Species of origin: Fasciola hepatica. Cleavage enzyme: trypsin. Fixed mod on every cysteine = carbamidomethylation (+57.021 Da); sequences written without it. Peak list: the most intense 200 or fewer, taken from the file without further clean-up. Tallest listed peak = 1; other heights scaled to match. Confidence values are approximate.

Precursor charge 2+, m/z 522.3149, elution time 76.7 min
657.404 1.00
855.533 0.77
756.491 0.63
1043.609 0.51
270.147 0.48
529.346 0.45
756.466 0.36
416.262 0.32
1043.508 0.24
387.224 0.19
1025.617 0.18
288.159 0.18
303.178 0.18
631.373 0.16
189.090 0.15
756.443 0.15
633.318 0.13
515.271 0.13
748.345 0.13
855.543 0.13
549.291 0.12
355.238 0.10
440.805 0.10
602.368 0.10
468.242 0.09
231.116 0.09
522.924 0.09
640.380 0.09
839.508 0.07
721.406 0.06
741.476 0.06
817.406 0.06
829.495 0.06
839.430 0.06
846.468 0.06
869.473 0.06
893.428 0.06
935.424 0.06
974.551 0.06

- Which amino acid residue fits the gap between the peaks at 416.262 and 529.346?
  They sit 113.084 apart, and that matches leucine or isoleucine (L/I) (residue mass 113.084).

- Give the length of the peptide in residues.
  Number of residues: 9.

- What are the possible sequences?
  STVVQLLQR
Confidence: 0.99

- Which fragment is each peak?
  657.40: y5
270.15: b3-18
529.35: y4
756.47: y6
416.26: y3
387.22: b4
288.16: b3
303.18: y2
189.09: b2
855.54: y7
640.38: y5-17